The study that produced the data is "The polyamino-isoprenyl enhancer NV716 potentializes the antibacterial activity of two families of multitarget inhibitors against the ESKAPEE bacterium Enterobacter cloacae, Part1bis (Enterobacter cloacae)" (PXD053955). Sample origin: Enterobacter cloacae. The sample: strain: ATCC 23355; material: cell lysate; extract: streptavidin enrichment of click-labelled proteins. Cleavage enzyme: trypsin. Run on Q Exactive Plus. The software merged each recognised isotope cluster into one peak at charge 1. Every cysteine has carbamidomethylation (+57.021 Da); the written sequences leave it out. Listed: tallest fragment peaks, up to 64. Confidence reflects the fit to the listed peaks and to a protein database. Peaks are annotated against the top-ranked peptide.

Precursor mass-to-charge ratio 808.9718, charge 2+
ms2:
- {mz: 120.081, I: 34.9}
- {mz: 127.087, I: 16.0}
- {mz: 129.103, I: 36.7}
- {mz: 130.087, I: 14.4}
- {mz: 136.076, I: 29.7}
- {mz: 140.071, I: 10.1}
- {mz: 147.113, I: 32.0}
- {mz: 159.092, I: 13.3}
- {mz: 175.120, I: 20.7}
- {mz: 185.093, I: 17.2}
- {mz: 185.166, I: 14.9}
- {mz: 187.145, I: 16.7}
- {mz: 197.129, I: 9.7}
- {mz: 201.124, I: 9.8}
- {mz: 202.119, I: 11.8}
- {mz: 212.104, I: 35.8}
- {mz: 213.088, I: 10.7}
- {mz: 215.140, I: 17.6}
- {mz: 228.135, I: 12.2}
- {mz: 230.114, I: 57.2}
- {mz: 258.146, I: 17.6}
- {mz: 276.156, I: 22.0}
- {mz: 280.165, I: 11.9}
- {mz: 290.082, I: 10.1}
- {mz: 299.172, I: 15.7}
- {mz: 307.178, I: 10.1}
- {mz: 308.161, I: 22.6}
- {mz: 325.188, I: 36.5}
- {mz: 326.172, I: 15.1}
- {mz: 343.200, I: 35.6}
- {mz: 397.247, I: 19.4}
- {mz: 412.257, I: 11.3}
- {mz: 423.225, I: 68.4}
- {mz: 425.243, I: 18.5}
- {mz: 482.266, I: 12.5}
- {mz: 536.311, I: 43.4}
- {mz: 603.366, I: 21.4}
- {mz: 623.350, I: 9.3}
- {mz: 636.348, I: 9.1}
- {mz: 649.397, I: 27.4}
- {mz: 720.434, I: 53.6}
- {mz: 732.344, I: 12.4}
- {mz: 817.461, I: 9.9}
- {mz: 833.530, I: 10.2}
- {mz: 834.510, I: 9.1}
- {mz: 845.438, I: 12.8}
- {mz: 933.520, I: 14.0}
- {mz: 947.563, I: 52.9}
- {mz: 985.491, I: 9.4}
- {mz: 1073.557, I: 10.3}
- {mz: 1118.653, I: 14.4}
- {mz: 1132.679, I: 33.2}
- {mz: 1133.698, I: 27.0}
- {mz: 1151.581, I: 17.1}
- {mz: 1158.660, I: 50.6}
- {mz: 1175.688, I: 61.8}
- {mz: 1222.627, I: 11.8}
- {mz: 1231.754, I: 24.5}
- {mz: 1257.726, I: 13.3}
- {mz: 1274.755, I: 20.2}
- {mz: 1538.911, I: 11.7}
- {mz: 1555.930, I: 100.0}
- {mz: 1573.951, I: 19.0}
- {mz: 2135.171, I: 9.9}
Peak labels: {"imm F": 120.081, "y1-H2O": 129.103, "y1-NH3": 130.087, "y1": 147.113, "int(TL-CO)": 187.145, "int(TL-H2O)": 197.129, "a2": 202.119, "b2-H2O": 212.104, "b2-NH3": 213.088, "int(TL)": 215.140, "int(NI)": 228.135, "b2": 230.114, "y2-H2O": 258.146, "y2": 276.156, "int(NIA)": 299.172, "b3-H2O": 325.188, "b3-NH3": 326.172, "b3": 343.200, "int(NIAL)": 412.257, "y3": 423.225, "b4-NH3": 425.243, "b5-NH3": 482.266, "y4": 536.311, "y5": 649.397, "y6": 720.434, "y8": 947.563, "y9": 1118.653, "y10-NH3": 1158.660, "y10": 1175.688, "y11-NH3": 1257.726, "y11": 1274.755}
First choice: QTLVGK[Carbamyl]NIALIFEK
Conf.: 90%
Also possible: n/a
PTMs: carbamylation on K6; Molecular formula: C74H125N19O21; Matched intensity: 60%; Bonds covered: 11 of 13; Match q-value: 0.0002